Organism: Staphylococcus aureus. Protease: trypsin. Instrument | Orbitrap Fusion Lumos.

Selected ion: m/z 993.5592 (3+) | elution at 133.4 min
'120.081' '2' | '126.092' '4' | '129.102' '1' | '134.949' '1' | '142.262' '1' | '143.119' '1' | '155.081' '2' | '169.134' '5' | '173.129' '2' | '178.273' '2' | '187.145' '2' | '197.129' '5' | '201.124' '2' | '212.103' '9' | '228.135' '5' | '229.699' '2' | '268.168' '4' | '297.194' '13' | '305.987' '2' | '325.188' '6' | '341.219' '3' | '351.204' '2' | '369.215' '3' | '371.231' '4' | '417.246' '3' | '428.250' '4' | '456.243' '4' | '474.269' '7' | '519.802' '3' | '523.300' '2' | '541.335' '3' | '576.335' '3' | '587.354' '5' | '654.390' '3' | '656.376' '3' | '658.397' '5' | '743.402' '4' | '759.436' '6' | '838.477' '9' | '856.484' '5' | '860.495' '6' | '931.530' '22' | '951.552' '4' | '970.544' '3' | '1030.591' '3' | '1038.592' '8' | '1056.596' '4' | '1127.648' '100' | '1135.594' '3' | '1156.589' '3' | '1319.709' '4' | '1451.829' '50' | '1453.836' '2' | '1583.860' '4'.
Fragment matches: 126.092 immonium K(ac)-NH3, 129.102 y1-H2O, 143.119 immonium K(ac), 155.081 PG internal, 169.134 PV-CO internal, 173.129 a2, 197.129 PV internal, 201.124 b2, 212.103 PGG internal, 228.135 K[Acetyl]G internal, 268.168 GIP internal, 325.188 PGGI internal, 341.219 LK[Acetyl]G internal, 369.215 PVAT internal, 371.231 b3, 417.246 y5, 428.250 b4, 474.269 y6, 519.802 b10-H2O++, 541.335 b5, 576.335 b11-H2O++, 587.354 y7, 658.397 y8, 743.402 b7, 759.436 y9, 838.477 b8-H2O, 856.484 b8, 860.495 y10, 931.530 y11, 951.552 b9-H2O, 1030.591 y12, 1038.592 b10-H2O, 1056.596 b10, 1127.648 y13, 1451.829 y17
Suggested sequence: SLK[Acetyl]GLDSLLSIVQMPGGIPVATTAIGAAGAK, 45% / SLK[Acetyl]GIDSLLSIVQMPGGIPVATTAIGAAGAK, 45%
The sequence fits with Ile and with Leu.
Precursor neutral mass: 2977.656 Da